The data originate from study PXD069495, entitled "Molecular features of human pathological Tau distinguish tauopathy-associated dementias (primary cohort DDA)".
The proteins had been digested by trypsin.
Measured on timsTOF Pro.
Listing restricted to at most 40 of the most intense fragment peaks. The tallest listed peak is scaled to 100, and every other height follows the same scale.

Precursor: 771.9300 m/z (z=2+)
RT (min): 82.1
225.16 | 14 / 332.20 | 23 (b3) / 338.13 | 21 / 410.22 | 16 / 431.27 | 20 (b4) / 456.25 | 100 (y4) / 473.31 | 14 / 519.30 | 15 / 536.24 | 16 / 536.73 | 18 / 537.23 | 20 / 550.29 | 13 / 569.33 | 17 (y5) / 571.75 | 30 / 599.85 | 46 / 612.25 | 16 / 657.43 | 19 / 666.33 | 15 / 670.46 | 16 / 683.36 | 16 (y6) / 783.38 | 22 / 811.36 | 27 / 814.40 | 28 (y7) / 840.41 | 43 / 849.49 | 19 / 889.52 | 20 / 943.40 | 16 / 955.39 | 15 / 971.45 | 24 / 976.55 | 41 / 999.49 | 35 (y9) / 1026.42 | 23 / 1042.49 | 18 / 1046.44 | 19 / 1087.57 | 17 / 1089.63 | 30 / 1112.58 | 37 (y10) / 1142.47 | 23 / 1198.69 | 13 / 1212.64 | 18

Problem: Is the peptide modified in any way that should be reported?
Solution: Nope.

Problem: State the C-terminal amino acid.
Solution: Lysine, written K.

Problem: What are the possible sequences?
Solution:
- FAIVLNAMNLPPDK - 0.99

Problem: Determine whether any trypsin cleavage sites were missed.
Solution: None were missed.

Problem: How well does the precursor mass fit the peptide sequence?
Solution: Calculated m/z 771.9211 implies an error of +11.6 ppm.

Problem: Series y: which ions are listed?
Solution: y4, y5, y6, y7, y9 and y10.